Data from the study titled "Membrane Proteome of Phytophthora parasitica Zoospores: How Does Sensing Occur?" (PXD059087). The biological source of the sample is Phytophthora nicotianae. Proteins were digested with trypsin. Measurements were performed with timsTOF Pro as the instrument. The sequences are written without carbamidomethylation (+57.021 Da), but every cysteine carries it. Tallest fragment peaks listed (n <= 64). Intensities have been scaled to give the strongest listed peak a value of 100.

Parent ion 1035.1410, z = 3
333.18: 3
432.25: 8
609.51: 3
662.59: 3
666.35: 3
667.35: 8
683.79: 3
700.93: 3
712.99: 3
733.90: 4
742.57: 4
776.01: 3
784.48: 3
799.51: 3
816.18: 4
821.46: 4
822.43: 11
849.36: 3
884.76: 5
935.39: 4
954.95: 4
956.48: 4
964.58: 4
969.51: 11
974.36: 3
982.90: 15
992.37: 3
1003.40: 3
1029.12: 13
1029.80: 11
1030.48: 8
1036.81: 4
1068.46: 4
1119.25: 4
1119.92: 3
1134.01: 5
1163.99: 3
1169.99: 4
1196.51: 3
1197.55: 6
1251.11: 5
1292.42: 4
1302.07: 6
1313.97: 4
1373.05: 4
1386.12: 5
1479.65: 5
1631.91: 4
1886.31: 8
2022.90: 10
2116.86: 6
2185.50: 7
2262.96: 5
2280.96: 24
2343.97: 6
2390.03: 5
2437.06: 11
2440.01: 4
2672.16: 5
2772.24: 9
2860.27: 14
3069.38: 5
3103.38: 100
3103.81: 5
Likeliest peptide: ELAHSYM[Oxidation]SFNTCYQDTGLFGVYAVADK [good, 90%]
Theoretical neutral mass: 3102.3739 Da
Mass error: +8.8 ppm
Share of listed intensity explained: 43%
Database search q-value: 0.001
Observed mass: 3102.401 Da
Order taken from the database: E1-S8, F9-N10, T11-T16, G17-L18, Y22-A23, A25-K27
Fragment matches:
333.18 y3
432.25 y4
666.35 y6
822.43 y8
935.39 b8
969.51 y9
982.90 b16++
1029.12 parent-H2O+++
1169.99 b20++
1196.51 b10
1386.12 b24++
2116.86 b18-H2O
2672.16 b23
2772.24 y24-H2O
3103.38 parent